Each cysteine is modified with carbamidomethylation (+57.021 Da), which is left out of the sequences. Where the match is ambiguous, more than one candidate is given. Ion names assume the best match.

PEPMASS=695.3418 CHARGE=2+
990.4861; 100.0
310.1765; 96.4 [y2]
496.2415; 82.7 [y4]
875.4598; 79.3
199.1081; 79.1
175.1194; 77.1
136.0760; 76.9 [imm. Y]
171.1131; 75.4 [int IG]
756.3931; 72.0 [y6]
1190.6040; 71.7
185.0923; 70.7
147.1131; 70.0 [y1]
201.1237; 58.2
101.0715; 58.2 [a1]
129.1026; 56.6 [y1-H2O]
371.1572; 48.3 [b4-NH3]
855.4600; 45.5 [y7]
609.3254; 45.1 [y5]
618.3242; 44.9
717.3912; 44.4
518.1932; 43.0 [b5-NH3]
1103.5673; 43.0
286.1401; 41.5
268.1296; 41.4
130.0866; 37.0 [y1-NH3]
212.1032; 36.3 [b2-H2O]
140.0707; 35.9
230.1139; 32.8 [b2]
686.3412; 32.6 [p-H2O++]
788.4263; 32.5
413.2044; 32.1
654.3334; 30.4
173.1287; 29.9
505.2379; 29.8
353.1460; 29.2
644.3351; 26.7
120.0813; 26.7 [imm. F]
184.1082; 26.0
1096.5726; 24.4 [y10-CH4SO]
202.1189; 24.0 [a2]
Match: QTTGM(ox)VFIGEYK
Confidence: near certain
Alternatives: n/a
Modifications: oxidation on M5
Formula: C62H96N14O20S
Calculated monoisotopic mass: 1388.6646 Da
Mass error: +3.2 ppm
Matched intensity: 49%
Backbone bonds with an ion: 7 of 11
Protein: Vitellogenin A (VgA, A0A1L5LBJ0)

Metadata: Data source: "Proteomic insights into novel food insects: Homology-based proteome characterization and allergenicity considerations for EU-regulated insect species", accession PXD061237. The sample: material: dried whole insect powder. The peptides result from digestion with trypsin. Spectra were acquired on Q Exactive HF.